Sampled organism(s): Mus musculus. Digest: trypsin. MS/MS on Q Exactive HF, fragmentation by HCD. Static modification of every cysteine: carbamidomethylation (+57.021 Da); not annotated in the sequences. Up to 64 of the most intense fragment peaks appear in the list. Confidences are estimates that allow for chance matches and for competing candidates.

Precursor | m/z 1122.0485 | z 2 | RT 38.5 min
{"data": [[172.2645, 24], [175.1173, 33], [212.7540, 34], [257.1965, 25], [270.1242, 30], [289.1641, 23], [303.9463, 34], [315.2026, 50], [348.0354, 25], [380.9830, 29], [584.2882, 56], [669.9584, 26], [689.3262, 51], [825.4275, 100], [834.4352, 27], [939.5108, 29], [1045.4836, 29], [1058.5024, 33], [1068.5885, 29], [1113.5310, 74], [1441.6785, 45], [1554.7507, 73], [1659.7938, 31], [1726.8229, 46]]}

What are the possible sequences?
  KKMEGDLNEMEIQLSHANR | 0.99

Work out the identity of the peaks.
175.12	y(1)
257.20	b(2)
289.16	y(2)
584.29	y(5)
689.33	b(6)
825.43	y(7)
1045.48	b(9)
1113.53	p-NH3++
1441.68	y(12)
1554.75	y(13)
1659.79	b(14)
1726.82	y(15)

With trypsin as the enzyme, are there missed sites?
The sequence shows 2: after K1 and K2.

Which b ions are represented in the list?
b2, b6, b9 and b14.

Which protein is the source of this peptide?
Myosin-7 (Myh7, Q91Z83), residues 1616 to 1634; number of other genes with the same peptide: 1.